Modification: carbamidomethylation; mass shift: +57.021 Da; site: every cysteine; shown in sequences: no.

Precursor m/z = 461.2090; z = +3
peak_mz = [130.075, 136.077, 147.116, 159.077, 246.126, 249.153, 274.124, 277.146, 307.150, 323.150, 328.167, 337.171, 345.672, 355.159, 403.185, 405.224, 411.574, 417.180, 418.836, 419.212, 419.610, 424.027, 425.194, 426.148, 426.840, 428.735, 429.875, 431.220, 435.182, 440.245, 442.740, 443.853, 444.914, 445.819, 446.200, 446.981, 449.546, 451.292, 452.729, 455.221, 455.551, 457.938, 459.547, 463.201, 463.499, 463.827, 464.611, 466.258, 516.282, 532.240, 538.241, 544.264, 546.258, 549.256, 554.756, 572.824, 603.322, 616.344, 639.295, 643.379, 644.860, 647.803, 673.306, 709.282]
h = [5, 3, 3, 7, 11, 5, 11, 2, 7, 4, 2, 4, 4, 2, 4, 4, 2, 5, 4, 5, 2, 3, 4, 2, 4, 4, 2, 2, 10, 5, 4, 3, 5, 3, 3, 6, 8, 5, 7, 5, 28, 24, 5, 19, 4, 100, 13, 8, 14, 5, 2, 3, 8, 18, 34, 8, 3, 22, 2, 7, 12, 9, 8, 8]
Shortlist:
* SWRNECNQCK 99%
Modifications: only the fixed ones
Calculated monoisotopic mass: 1380.5663 Da
Mass error: +28.1 ppm
Bond coverage: 7 of 9
Protein: RNA-binding protein FUS (FUS, P35637)
Organism: Homo sapiens
Observed mass: 1380.605 Da
Specificity: one end was not made by the enzyme
Ion assignments:
* 147.116 = y1
* 246.126 = a2
* 274.124 = b2
* 307.150 = y2
* 328.167 = b5-H2O^2
* 337.171 = b5^2
* 355.159 = y5^2
* 417.180 = b6^2
* 516.282 = a4
* 532.240 = y4-NH3
* 538.241 = b8^2
* 544.264 = b4
* 549.256 = y4
* 554.756 = y8^2
* 639.295 = y9-NH3^2
* 647.803 = y9^2
* 673.306 = b5
* 709.282 = y5

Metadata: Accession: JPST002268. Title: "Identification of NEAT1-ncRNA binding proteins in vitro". The sample was taken from Homo sapiens. The digestion used trypsin.